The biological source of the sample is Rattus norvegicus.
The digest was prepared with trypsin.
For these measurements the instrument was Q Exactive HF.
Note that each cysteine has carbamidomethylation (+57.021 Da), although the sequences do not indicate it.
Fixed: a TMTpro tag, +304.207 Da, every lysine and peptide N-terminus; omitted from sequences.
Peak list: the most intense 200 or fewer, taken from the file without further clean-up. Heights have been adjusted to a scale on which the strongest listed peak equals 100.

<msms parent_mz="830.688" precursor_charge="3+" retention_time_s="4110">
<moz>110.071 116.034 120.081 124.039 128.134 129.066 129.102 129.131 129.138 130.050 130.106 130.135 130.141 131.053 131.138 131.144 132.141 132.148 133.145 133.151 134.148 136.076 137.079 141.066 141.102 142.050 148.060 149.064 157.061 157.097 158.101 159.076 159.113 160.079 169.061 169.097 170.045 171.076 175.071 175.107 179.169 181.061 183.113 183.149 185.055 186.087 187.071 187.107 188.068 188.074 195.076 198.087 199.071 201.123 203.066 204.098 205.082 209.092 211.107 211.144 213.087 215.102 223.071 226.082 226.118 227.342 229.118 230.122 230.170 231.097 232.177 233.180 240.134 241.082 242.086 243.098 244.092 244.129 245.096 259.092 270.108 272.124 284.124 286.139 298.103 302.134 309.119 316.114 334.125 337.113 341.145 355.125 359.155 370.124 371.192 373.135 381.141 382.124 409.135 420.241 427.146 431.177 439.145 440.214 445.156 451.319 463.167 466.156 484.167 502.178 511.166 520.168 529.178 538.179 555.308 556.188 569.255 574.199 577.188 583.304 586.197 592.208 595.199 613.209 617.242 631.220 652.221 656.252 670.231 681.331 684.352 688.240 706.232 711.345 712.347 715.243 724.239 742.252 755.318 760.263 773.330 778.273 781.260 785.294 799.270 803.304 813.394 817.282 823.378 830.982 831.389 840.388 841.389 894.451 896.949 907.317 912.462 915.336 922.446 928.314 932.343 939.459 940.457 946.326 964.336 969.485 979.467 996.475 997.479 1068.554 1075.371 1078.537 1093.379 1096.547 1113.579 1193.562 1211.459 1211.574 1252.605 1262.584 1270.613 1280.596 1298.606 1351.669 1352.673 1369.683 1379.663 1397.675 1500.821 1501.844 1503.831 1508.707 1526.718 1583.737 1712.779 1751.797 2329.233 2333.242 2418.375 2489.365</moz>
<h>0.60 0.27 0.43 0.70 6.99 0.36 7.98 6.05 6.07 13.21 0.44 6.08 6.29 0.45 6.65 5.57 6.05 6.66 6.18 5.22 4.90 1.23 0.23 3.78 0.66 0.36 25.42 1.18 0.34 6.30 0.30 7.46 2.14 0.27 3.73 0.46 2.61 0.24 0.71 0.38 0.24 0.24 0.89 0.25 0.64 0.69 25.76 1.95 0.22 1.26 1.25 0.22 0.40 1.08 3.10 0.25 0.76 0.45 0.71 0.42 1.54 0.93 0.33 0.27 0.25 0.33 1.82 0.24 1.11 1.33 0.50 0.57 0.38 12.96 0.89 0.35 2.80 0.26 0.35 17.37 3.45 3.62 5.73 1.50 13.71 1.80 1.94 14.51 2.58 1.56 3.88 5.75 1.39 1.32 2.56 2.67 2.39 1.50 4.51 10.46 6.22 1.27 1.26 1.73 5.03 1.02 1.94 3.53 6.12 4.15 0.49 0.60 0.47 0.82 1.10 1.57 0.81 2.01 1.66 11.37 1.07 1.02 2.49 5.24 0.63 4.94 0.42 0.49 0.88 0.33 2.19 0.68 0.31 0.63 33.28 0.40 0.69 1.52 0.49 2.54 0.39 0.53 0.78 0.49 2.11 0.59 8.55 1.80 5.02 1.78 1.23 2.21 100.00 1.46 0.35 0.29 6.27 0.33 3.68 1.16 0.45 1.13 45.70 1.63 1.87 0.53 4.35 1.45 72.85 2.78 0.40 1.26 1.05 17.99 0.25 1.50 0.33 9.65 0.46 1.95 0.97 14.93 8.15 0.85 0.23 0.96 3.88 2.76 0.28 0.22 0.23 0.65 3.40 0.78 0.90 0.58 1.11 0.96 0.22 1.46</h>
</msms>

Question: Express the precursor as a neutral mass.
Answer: Taking the proton mass 1.00728 off the m/z and then multiplying by 3 gives 2489.042 Da.

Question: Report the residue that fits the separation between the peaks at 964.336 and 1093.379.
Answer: The residue mass of glutamate (E) is 129.043, which matches the gap of 129.043.

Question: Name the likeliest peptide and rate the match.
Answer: {"DYEEVGVDSVEGEGEEEGEE": 0.99}

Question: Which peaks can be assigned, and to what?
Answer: 128.13: reporter | 129.10: int VG-CO | 129.13: reporter | 129.14: reporter | 130.05: y_1-H2O | 130.14: reporter | 130.14: reporter | 131.14: reporter | 131.14: reporter | 132.14: reporter | 132.15: reporter | 133.15: reporter | 133.15: reporter | 134.15: reporter | 136.08: immonium Y | 137.08: immonium Y M+1 | 148.06: y_1 | 149.06: y_1 M+1 | 157.10: int VG | 158.10: int VG M+1 | 159.08: int EG-CO | 159.11: int SV-CO | 160.08: int EG-CO M+1 | 169.06: int EG-H2O | 169.10: int SV-H2O | 175.07: int DS-CO | 185.06: int DS-H2O | 187.07: int EG | 187.11: int SV | 188.07: int EG M+1 | 201.12: int EV-CO | 203.07: int DS | 211.11: int EV-H2O | 215.10: int VD | 226.08: int GEG-H2O | 229.12: int EV | 230.12: int EV M+1 | 244.09: int GEG | 245.10: int GEG M+1 | 259.09: y_2-H2O | 272.12: int GVD | 284.12: int VDS-H2O | 286.14: int EVG | 302.13: int VDS | 316.11: y_3-H2O | 334.13: y_3 | 359.16: int GVDS | 371.19: int VGVD | 373.14: int EGEG | 420.24: b_1 | 431.18: int DSVE | 445.16: y_4-H2O | 463.17: y_4 | 555.31: a_2 | 574.20: y_5-H2O | 583.30: b_2 | 592.21: y_5 | 684.35: a_3 | 712.35: b_3 | 760.26: y_7-H2O | 778.27: y_7 | 813.39: a_4 | 823.38: b_4-H2O | 841.39: b_4 | 907.32: y_8 | 912.46: a_5 | 922.45: b_5-H2O | 940.46: b_5 | 946.33: y_9-H2O | 964.34: y_9 | 969.49: a_6 | 979.47: b_6-H2O | 997.48: b_6 | 1068.55: a_7 | 1075.37: y_10-H2O | 1078.54: b_7-H2O | 1093.38: y_10 | 1096.55: b_7 | 1193.56: b_8-H2O | 1211.57: b_8 | 1270.61: a_9 | 1280.60: b_9-H2O | 1298.61: b_9 | 1369.68: a_10 | 1379.66: b_10-H2O | 1397.68: b_10 | 1508.71: b_11-H2O | 1526.72: b_11 | 1583.74: b_12 | 1712.78: b_13 | 1751.80: b_14-H2O